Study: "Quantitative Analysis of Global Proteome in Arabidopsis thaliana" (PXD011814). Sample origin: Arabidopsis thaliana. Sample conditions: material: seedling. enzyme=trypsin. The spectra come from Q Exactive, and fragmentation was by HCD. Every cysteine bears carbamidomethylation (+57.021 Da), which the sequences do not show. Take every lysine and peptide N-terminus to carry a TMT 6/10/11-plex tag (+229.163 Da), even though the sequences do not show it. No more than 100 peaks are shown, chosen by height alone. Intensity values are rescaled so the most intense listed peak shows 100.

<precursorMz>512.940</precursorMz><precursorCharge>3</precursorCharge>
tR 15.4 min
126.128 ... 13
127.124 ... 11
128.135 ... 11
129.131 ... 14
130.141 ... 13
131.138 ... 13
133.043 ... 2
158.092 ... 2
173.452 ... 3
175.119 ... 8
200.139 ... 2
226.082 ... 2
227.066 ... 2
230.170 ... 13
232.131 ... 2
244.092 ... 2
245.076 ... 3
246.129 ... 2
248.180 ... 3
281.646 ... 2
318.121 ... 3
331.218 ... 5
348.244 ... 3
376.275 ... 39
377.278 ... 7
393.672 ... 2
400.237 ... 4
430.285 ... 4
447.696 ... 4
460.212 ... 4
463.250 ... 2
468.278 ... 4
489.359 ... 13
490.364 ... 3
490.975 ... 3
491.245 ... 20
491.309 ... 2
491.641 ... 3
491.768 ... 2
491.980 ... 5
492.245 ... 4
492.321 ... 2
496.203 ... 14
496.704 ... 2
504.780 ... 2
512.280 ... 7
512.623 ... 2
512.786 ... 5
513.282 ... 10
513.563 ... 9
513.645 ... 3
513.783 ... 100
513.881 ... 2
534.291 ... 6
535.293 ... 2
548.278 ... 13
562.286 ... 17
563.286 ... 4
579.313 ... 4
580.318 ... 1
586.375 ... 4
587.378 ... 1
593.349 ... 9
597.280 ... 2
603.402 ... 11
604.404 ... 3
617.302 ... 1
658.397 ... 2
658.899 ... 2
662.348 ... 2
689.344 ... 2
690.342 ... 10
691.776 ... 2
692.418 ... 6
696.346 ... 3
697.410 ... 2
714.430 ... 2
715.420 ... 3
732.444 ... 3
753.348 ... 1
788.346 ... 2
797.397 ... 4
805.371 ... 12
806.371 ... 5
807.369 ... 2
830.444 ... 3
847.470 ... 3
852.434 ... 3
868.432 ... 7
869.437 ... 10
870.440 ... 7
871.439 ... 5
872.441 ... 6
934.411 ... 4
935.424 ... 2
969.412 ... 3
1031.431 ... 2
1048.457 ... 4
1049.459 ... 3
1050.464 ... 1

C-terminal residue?
K (lysine).

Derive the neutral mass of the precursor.
Computed: 1535.798 Da. Method: (m/z − 1.00728) × 3.

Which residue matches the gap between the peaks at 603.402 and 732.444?
The difference is 129.042, which corresponds to glutamate (E), residue mass 129.043.

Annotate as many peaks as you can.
[(126.128, "reporter ion"), (127.124, "reporter ion"), (128.135, "reporter ion"), (129.131, "reporter ion"), (130.141, "reporter ion"), (131.138, "reporter ion"), (133.043, "Imm-C(cam)"), (227.066, "internal DE-H2O"), (230.170, "whole tag"), (244.092, "internal QD"), (245.076, "internal DE"), (331.218, "b1"), (376.275, "y1"), (377.278, "y1 isotope"), (463.250, "a2"), (489.359, "y2"), (490.364, "y2 isotope"), (491.245, "b2"), (534.291, "a3"), (535.293, "a3 isotope"), (562.286, "b3"), (563.286, "b3 isotope"), (586.375, "y3-NH3"), (587.378, "y3-NH3 isotope"), (603.402, "y3"), (604.404, "y3 isotope"), (662.348, "a4"), (690.342, "b4"), (714.430, "y4-H2O"), (715.420, "y4-NH3"), (732.444, "y4"), (788.346, "b5-NH3"), (805.371, "b5"), (806.371, "b5 isotope"), (807.369, "b5 2nd isotope"), (830.444, "y5-NH3"), (847.470, "y5"), (934.411, "b6"), (1031.431, "b7-NH3"), (1048.457, "b7"), (1049.459, "b7 isotope"), (1050.464, "b7 2nd isotope")]

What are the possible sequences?
TCAQDENIK
Confidence: almost certain

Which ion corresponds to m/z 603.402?
What appears at m/z 603.402 is y3, namely the last 3 residues (NIK), charge 1+.

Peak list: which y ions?
y1, y2, y3, y4 and y5.

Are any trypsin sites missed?
None were missed.

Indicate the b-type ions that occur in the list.
b1, b2, b3, b4, b5, b6 and b7.